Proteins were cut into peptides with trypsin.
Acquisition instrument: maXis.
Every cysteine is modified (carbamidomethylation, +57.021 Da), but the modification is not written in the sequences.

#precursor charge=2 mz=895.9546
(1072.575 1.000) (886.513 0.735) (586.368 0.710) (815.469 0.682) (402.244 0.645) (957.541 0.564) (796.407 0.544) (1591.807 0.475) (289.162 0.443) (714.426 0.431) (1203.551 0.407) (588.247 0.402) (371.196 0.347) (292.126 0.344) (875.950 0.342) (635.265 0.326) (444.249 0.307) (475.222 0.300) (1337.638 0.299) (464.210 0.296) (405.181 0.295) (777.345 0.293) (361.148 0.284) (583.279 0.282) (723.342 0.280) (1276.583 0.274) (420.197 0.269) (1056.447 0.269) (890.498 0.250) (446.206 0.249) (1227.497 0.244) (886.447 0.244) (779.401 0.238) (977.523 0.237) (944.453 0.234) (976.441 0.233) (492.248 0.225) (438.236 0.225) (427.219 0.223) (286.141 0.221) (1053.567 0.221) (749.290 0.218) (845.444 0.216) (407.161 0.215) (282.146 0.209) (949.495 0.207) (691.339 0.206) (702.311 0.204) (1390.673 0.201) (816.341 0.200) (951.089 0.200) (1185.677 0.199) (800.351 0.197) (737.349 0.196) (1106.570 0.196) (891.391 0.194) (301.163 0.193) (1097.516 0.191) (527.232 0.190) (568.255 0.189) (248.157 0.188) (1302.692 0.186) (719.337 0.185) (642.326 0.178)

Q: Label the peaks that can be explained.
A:
* 289.162 = y2 +NR
* 402.244 = y3 +L
* 586.368 = y5 +AL
* 714.426 = y6 +Q
* 815.469 = y7 +T
* 886.513 = y8 +A
* 957.541 = y9 +A
* 1072.575 = y10 +D
* 1591.807 = y15
* 796.407 = y15^2+
* 719.337 = b7
* 976.441 = b10 +DAA
* 1276.583 = b13 +TQA
* 588.247 = b6-H2O
* 702.311 = b7-NH3
* 691.339 = a7
* 371.196 = int LDAA

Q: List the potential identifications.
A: AQFGSDLDAATQALLNR [99%]

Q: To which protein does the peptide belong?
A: ATP synthase subunit alpha, mitochondrial (ATPA, P92549), residues 407 to 423 (other genes whose proteins hold it: 6).

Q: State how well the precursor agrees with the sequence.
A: That is an error of -0.7 ppm, since the calculated m/z is 895.9552.

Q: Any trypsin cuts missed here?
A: Missed sites: 0.

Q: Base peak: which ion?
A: Peak at m/z 1072.575, assigned y10: the last 10 residues (DAATQALLNR), charge 1+.